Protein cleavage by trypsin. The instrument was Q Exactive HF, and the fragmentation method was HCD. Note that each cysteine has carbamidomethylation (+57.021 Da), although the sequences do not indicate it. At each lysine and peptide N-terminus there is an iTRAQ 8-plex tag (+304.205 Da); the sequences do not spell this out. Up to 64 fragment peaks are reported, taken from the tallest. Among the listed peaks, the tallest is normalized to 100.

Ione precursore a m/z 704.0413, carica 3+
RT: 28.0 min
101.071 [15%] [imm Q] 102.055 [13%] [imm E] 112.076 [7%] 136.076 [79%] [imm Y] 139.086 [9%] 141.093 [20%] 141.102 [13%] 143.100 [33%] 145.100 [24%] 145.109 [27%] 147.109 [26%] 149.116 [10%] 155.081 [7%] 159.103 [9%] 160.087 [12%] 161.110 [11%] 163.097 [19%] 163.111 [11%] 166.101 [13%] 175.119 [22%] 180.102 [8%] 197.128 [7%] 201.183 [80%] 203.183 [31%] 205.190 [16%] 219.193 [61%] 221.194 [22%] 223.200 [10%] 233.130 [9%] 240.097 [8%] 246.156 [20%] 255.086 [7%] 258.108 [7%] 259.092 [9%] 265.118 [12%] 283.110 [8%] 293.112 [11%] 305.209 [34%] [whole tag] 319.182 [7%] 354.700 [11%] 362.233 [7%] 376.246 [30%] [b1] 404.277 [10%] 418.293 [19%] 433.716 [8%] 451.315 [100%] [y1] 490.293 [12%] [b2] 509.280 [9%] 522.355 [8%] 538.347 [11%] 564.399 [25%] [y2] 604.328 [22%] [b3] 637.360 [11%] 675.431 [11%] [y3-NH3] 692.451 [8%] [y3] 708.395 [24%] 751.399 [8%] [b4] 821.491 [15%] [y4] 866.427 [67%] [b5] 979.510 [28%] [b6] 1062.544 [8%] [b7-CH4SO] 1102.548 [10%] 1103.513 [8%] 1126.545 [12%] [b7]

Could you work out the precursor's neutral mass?
2109.102 Da, from (m/z − 1.00728) × 3.

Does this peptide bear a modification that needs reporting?
Yes. The peptide carries the following: oxidation on M7.

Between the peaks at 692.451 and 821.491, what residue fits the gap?
Observed difference: 129.040. Matching residue: glutamate (E). Residue mass: 129.043.

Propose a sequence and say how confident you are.
#1 ANNFDLM(ox)YEQIK | very strong

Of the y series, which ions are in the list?
y1, y2, y3 and y4.

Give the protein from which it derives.
phosphoribulokinase (prk, B0JPU3), residues 65 to 76.